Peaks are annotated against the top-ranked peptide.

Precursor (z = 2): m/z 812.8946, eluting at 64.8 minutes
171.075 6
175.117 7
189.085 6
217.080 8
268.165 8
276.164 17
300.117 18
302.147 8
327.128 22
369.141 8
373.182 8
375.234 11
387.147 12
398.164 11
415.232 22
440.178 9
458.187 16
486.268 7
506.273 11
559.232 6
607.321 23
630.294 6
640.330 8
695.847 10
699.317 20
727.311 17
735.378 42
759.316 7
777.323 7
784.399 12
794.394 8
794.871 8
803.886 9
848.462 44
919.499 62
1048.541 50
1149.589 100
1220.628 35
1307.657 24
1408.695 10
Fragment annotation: 175.117 is y1, 189.085 is a2, 217.080 is b2, 276.164 is y2, 300.117 is b3-H2O, 375.234 is y3, 387.147 is b4-H2O, 458.187 is b5-H2O, 506.273 is y4, 559.232 is b6-H2O, 607.321 is y5, 695.847 is y13-H2O++, 735.378 is y6, 759.316 is b8-H2O, 777.323 is b8, 803.886 is parent-H2O++, 848.462 is y7, 919.499 is y8, 1048.541 is y9, 1149.589 is y10, 1220.628 is y11, 1307.657 is y12, 1408.695 is y13
Ranked matches:
* DTTSATEALQTMVTR, very strong, 99%
Chemical formula: C65H113N19O27S; Monoisotopic mass: 1623.7774 Da; Precursor error: -1.7 ppm; Explained intensity: 74%; Bonds covered: 13 of 14; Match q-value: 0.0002; Precursor neutral mass: 1623.775 Da

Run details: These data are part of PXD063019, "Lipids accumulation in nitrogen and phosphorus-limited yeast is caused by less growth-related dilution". The study's record names Yarrowia lipolytica and Rhodotorula toruloides. Protease for the digest: trypsin. MS2 fragmentation method: HCD.